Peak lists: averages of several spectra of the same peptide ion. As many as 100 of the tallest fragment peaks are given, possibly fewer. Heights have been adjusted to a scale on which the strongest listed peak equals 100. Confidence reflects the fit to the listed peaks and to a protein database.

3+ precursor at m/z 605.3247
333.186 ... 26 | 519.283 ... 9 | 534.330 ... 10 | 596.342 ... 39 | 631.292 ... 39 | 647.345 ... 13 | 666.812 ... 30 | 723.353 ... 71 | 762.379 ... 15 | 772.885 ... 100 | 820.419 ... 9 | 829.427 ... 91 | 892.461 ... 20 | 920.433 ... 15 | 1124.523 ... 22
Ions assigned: 333.186 = y2 +WK; 519.283 = y4 +SV; 647.345 = y5 +Q; 920.433 = y8 +GTD; 1124.523 = y10 +GF; 631.292 = y11(2+) +H; 666.812 = y12(2+) +A; 723.353 = y13(2+) +L; 772.885 = y14(2+) +V; 829.427 = y15(2+) +I; 820.419 = y15-H2O(2+)
Interpretation: GVIVLAHGFGTDQSVWK
Reliability: confident
Modified residues: none | Formula: C84H128N22O23 | Theoretical neutral mass: 1812.9523 Da | Share of listed intensity explained: 83% | Bond coverage: 10 of 16

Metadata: Sample source (organism): Zea mays. Fragmentation | CID.